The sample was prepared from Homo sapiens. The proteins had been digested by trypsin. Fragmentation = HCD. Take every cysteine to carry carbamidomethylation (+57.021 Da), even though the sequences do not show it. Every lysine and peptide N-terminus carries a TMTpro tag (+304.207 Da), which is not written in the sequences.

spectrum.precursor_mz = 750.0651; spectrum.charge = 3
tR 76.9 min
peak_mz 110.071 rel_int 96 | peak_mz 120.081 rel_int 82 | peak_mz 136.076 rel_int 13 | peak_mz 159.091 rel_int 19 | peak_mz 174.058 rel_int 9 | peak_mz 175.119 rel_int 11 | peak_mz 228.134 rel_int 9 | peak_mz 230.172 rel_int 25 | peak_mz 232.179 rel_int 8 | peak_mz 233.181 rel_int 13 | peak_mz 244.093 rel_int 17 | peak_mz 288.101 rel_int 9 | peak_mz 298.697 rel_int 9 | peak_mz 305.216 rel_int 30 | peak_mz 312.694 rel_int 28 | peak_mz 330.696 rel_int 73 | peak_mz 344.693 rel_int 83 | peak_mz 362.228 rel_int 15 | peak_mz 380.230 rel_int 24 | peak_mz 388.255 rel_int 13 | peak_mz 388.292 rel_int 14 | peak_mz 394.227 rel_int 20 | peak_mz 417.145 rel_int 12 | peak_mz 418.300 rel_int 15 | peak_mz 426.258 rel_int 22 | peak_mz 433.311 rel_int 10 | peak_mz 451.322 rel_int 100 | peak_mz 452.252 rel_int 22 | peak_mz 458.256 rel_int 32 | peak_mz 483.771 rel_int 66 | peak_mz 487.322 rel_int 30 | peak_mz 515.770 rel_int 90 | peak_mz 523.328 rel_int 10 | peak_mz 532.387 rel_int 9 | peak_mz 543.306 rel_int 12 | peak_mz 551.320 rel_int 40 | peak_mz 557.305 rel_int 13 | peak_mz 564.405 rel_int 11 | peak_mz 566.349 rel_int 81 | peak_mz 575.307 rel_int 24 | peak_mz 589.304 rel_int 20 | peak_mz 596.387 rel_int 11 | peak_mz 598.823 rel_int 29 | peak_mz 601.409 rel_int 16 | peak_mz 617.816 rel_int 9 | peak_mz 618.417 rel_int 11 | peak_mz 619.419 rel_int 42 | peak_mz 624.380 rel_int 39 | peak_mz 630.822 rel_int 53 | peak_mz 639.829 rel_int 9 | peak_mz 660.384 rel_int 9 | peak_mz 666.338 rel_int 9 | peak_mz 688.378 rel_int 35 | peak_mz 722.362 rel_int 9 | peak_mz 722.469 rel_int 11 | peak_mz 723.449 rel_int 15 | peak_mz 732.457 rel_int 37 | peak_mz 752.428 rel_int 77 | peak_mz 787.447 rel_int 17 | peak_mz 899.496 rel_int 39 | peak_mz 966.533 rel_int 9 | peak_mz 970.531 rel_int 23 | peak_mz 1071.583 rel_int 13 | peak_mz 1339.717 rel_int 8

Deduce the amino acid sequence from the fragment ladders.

Charge 3+ and m/z 750.0651 put the neutral mass of the precursor at 2247.173 Da.

y ions, from the C-terminus, starting at water plus a proton (19.018):
y1 451.322: +432.304 = K(+304.21)
y2 566.349: +115.027 = D
y3 752.428: +186.079 = W
y4 899.496: +147.068 = F
y5 970.531: +71.035 = A
y6 1071.583: +101.052 = T
Last y ion to whole peptide (MH+): 1176.60 = a stretch of undetermined residues

b ladder (N-terminus first), start = proton (1.007):
b1 452.252: +451.245 = M(+15.99) with the terminal +304.21
b2 551.320: +99.068 = V
b3 688.378: +137.058 = H
b4 787.447: +99.069 = V

Across the two ladders, b 787.447 to the complement of y 1071.583: 390.16 = a stretch of undetermined residues

What the steps support is M[Oxidation]VHV<390.16>TAFWDK; they leave the rest open.

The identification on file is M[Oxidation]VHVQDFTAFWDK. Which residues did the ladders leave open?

390.16 Da is QDF, whose residues add up to 390.154.
Peptide mass: 2247.164 Da (calculated).

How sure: near certain
Ion assignments: y(1) = 451.322, y(2) = 566.349, y(3) = 752.428, y(4) = 899.496, y(5) = 970.531, y(6) = 1071.583, b(1) = 452.252, b(2) = 551.320, b(3) = 688.378, b(3)^2 = 344.693, b(4) = 787.447, b(4)^2 = 394.227, b(5)^2 = 458.256, b(6)^2 = 515.770, b(7)^2 = 589.304, b(8)^2 = 639.829, y(1)-H2O = 433.311, y(9)-H2O^2 = 722.362, b(2)-CH4SO = 487.322, b(3)-CH4SO = 624.380, b(4)-CH4SO = 723.449, b(6)-CH4SO = 966.533, b(8)-H2O^2 = 630.822, b(9)-H2O^2 = 666.338, a(2) = 523.328, a(3) = 660.384, int VQ = 228.134, int QD = 244.093, imm. H = 110.071, imm. F = 120.081, imm. W = 159.091, whole tag = 305.216